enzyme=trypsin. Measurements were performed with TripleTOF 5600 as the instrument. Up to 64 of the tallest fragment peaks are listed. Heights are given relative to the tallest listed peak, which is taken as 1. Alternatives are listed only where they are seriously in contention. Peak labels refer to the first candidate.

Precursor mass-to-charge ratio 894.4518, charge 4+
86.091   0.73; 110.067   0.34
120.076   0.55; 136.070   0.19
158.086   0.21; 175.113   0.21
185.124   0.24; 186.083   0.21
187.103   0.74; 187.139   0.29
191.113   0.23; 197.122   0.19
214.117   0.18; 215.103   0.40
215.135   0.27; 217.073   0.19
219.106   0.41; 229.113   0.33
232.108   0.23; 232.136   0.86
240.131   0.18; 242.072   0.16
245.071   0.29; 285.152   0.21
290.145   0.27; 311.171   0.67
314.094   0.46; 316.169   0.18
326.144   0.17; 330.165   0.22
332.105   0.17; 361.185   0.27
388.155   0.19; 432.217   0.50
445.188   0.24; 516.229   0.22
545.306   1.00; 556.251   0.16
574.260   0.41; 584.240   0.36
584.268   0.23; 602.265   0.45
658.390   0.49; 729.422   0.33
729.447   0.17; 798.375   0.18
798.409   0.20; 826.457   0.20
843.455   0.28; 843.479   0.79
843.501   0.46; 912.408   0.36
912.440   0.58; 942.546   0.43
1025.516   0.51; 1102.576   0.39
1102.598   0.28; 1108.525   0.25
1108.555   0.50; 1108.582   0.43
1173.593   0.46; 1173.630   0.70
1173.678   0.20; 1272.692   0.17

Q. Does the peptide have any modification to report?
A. Yes, it bears carbamidomethylation on C25.

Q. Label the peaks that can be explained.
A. 232.136 [y2+ +GR], 361.185 [y3+ +E], 432.217 [y4+ +A], 545.306 [y5+ +L], 658.390 [y6+ +I], 729.422 [y7+ +A], 843.479 [y8+ +N], 942.546 [y9+ +V], 1102.576 [y10+ +C[Carbamidomethyl]], 1173.593 [y11+ +A], 1272.692 [y12+ +V], 215.103 [b2+ +DV], 602.265 [b5+ +YSH], 798.375 [b7+ +PV], 912.408 [b8+ +N], 1025.516 [b9+ +I], 1108.525 [b21++], 826.457 [y8-NH3+], 584.240 [b5-H2O+], 1108.555 [b10-H2O+], 574.260 [a5+], 311.171 [internal PVN], 330.165 [internal TLD], 445.188 [internal AC[Carbamidomethyl]VN]

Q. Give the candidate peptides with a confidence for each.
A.
#1 DVYSHPVNITLDSGAFAAIDESVAC[Carbamidomethyl]VNAILAEGR (confidence 99%)

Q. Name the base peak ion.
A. The peak at m/z 545.306 belongs to y5+, i.e. the last 5 residues (LAEGR), charge 1+.